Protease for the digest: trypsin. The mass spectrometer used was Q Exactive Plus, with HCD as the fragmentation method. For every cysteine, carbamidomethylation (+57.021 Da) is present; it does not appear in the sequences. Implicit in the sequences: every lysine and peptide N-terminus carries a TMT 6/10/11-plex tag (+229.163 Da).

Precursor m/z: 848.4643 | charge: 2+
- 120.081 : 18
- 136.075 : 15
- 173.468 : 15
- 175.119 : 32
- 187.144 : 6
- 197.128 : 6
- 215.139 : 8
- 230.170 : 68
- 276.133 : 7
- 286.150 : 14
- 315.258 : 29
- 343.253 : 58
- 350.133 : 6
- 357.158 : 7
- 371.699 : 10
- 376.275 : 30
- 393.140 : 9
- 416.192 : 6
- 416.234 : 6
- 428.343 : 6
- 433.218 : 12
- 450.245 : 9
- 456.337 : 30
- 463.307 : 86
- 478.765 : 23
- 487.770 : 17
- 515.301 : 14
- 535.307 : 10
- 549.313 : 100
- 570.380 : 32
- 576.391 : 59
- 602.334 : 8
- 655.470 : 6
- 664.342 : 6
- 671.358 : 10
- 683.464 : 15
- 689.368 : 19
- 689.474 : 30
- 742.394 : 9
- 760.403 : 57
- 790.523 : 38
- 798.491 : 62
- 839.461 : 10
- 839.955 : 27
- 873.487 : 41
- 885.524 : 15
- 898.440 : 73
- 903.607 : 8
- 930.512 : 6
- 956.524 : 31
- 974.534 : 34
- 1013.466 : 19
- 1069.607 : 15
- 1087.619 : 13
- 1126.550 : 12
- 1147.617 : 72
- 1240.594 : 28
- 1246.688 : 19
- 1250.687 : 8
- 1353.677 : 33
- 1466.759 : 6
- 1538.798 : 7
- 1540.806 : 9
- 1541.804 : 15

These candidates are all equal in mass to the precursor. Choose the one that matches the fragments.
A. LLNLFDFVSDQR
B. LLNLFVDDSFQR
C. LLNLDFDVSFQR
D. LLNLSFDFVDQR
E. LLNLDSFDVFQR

LLNLDSFDVFQR, listed as E. A count of matched b and y ions gives 9 for A, 11 for B, 13 for C, 10 for D and 17 for E.

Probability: 0.99
Explained peaks:
immonium F 120.081
y1 175.119
intact tag 230.170
int FQ 276.133
y2-NH3 286.150
a1 315.258
b1 343.253
int DSF 350.133
a2 428.343
y3-NH3 433.218
y3 450.245
b2 456.337
y4 549.313
b3 570.380
a4 655.470
y5 664.342
b4 683.464
b5 798.491
p-H2O++ 839.461
p-NH3++ 839.955
b6 885.524
y7 898.440
y8 1013.466
y9 1126.550
b8 1147.617
y10 1240.594
b9 1246.688
y11 1353.677